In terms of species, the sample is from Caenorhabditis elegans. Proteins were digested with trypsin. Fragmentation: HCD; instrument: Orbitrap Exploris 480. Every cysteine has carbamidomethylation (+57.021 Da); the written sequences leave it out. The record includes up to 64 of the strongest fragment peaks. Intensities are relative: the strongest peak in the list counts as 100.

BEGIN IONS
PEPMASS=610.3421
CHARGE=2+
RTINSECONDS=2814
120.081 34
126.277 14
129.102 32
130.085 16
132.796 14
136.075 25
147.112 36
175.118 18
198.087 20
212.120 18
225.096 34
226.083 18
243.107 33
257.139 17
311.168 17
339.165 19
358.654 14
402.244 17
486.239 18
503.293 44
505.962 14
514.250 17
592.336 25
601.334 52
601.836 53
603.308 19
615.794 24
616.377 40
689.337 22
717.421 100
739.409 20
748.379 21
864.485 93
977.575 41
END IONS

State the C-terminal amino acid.
The residue is arginine (R).

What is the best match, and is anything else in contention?
QNLFTLTAGVR
Assignment confidence: 99%

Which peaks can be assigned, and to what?
175.118 = y1+ +R; 402.244 = y4+ +AGV; 503.293 = y5+ +T; 616.377 = y6+ +L; 717.421 = y7+ +T; 864.485 = y8+ +F; 977.575 = y9+ +L; 243.107 = b2+ +QN; 225.096 = b2-H2O+; 226.083 = b2-NH3+; 339.165 = b3-NH3+; 486.239 = b4-NH3+; 601.334 = precursor-H2O++; 601.836 = precursor-NH3++; 120.081 = immonium F

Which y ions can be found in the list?
y1, y4, y5, y6, y7, y8 and y9.